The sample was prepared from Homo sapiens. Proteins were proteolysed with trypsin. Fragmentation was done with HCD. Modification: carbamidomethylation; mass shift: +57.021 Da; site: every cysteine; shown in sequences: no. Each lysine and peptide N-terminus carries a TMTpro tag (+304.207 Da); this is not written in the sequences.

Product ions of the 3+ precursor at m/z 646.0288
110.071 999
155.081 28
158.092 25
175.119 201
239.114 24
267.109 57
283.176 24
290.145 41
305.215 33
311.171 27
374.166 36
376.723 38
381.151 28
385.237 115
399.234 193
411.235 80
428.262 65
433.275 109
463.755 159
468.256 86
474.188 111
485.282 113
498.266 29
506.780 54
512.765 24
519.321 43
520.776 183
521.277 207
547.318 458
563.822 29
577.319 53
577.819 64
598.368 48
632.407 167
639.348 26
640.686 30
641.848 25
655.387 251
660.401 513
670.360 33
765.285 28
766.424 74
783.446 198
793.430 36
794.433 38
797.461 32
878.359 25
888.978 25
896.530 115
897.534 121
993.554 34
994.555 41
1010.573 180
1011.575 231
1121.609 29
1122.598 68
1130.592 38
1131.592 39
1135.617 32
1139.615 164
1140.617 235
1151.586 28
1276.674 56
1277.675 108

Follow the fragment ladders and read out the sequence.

Precursor at m/z 646.0288 and 3+, hence neutral mass 1935.065 Da.

y-ion ladder, read starting at the C-terminus, from H2O plus a proton (19.018):
y1 175.119: +156.101 = R
y? 428.262: +253.143 = a gap that fits P + R (order open)
y? 485.282: +57.020 = G
y? 598.368: +113.086 = L/I
y? 655.387: +57.019 = G
y? 783.446: +128.059 = Q
y? 896.530: +113.084 = L/I
y? 1010.573: +114.043 = N
y? 1139.615: +129.042 = E
y? 1276.674: +137.059 = H
What is left from the last y ion to MH+: 659.40 = a gap (residues unknown)

b series, read from the N-terminus, beginning at a proton (1.007):
b1 433.275: +432.268 = Q with the terminal +304.21
b2 547.318: +114.043 = N
b3 660.401: +113.083 = L/I
b4 797.461: +137.060 = H

Putting the steps together: QNLHENLQGLG<gap 253.143>R. This is not a full sequence. Any L could be I.

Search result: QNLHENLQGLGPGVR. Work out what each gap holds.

253.143: PGV, 253.143 by calculation
Peptide mass: 1935.061 Da (calculated).

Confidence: confident
Peak identities: 110.071: Imm-H; 155.081: GP internal; 158.092: y1-NH3; 175.119: y1; 239.114: HE-CO internal; 267.109: HE internal; 305.215: cleaved tag; 311.171: GPGV internal; 381.151: HEN internal; 399.234: b4++; 411.235: y4-NH3; 428.262: y4; 433.275: b1; 463.755: b5++; 468.256: y5-NH3; 485.282: y5; 519.321: a2; 520.776: b6++; 521.277: b6++ 13C; 547.318: b2; 577.319: b7++; 577.819: b7++ 13C; 598.368: y6; 632.407: a3; 655.387: y7; 660.401: b3; 766.424: y8-NH3; 783.446: y8; 794.433: b12-H2O++; 797.461: b4; 896.530: y9; 897.534: y9 13C; 993.554: y10-NH3; 994.555: y10-NH3 13C; 1010.573: y10; 1121.609: y11-H2O; 1122.598: y11-NH3; 1135.617: b7-H2O; 1139.615: y11; 1276.674: y12